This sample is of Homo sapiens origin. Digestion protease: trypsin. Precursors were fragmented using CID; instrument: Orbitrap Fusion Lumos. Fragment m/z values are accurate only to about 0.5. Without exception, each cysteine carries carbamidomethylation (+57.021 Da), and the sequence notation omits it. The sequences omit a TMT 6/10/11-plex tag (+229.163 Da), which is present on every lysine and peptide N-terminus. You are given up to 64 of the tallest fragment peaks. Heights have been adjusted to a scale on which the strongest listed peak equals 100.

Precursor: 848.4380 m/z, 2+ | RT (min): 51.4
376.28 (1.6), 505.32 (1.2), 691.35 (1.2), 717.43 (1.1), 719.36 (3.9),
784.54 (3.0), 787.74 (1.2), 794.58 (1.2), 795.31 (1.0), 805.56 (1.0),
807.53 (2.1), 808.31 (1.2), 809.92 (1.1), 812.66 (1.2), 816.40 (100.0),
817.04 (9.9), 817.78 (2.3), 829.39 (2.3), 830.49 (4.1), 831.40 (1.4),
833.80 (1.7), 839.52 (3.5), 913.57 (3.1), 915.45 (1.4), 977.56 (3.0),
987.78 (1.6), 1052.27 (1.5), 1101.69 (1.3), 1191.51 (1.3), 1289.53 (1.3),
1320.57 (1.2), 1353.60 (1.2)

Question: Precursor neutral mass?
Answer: Taking the proton mass 1.00728 off the m/z and then multiplying by 2 gives 1694.861 Da.

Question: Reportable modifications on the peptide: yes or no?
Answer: Yes. Mods: oxidation on M7.

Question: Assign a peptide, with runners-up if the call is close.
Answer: LSCEPVM[+15.9949]EEK
Conf.: very high, 99%
Not ruled out: -

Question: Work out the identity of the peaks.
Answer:
376.28 y1
505.32 y2
977.56 y6
719.36 b4
816.40 b5
915.45 b6
1191.51 b8
1320.57 b9
839.52 p-H2O++

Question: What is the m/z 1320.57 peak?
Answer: That's b9 at m/z 1320.57, in other words the first 9 residues (LSCEPVMEE), charge 1+.

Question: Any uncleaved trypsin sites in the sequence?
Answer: Zero.

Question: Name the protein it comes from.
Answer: Cdc42 effector protein 3 (CDC42EP3, Q9UKI2), residues 143 to 152.

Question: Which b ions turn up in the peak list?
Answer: b4, b5, b6, b8 and b9.